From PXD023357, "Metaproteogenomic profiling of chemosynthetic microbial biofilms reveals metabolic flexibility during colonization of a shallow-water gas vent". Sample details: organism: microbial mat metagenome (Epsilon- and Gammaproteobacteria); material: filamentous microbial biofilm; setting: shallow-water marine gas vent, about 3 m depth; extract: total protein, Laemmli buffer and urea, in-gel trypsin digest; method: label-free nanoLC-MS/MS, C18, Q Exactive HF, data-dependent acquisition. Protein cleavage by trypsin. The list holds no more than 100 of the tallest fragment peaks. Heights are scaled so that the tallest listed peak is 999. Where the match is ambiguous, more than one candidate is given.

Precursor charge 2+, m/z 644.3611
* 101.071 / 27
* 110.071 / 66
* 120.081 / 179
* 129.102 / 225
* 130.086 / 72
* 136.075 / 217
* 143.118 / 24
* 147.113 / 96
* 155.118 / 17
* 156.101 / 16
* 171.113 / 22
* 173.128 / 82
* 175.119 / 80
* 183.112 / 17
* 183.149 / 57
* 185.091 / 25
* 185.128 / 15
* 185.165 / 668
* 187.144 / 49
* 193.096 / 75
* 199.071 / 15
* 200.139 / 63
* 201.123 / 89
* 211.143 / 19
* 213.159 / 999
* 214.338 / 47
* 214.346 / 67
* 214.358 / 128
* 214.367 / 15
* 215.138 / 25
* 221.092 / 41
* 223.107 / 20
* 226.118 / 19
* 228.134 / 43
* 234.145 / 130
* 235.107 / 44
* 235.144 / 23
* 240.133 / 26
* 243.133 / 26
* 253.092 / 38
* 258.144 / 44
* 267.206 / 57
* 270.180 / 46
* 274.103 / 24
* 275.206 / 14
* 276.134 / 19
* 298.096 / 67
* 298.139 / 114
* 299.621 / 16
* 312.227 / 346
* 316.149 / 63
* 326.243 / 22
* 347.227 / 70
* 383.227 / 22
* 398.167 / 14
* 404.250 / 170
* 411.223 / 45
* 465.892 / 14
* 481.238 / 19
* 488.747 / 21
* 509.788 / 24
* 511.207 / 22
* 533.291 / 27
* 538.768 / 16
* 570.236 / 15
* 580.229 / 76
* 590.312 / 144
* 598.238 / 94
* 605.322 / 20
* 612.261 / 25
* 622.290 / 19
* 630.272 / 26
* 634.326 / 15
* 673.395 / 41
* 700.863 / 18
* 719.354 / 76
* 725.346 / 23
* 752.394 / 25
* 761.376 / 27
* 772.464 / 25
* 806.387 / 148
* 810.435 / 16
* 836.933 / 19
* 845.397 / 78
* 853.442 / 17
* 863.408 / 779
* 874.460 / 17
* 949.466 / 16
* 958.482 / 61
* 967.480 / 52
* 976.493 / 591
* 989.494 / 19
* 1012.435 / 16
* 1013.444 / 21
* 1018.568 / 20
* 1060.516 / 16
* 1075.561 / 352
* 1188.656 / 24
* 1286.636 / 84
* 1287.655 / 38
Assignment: VLVLGSEGEGLSK
Est. probability: 0.50
Other possibilities: VLVLGSEGEGISK 0.50
Measured neutral mass: 1286.708 Da
Fragment annotation (top candidate):
147.11: y1
234.15: y2
347.23: y3
404.25: y4
533.29: y5
590.31: y6
719.35: y7
806.39: y8
863.41: y9
976.49: y10
488.75: y10^2+
1075.56: y11
213.16: b2
312.23: b3
129.10: y1-H2O
130.09: y1-NH3
845.40: y9-H2O
958.48: y10-H2O
185.17: a2
143.12: internal LG-CO
171.11: internal LG
173.13: internal LS-CO
183.11: internal LS-H2O
201.12: internal LS
240.13: internal LGS-H2O
258.14: internal LGS
270.18: internal VLG
274.10: internal GSE
326.24: internal LVL